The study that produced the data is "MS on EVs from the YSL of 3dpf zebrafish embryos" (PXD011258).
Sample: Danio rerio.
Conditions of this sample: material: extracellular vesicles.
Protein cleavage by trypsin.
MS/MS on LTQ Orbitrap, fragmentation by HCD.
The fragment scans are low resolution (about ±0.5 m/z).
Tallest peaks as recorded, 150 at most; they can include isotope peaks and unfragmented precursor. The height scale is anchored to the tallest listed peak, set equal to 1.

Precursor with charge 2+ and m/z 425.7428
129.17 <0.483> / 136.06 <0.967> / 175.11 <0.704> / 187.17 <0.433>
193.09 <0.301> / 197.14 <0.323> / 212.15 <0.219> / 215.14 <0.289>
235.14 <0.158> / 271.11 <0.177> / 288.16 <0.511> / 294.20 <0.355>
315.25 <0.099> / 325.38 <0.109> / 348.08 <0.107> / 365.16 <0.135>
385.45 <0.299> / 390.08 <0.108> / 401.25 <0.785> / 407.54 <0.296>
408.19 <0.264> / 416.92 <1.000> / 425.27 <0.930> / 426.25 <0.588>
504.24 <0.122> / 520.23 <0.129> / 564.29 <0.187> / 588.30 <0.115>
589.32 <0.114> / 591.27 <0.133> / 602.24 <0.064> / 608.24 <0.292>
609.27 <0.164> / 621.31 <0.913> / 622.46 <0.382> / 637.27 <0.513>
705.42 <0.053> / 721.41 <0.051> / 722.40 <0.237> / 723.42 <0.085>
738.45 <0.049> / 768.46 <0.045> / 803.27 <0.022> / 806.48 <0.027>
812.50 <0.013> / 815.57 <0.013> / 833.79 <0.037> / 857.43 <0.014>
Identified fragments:
136.06 Imm-Y
175.11 y1
212.15 b2-H2O
271.11 y2-NH3
288.16 y2
401.25 y3
416.92 prec-H2O 2+
564.29 y4
621.31 y5
622.46 y5 13C
705.42 y6-NH3
722.40 y6
723.42 y6 13C
Sequence: QTGYLLR
Chance of being right: 99%
Other possibilities: none
Modified residues: none | Calculated mass: 849.4709 Da | Explained intensity: 46% | Backbone bonds with an ion: 6 of 6 | Protein match: BOS complex subunit NOMO1 (nomo, X1WEJ6) | Species: Danio rerio | Precursor neutral mass: 849.471 Da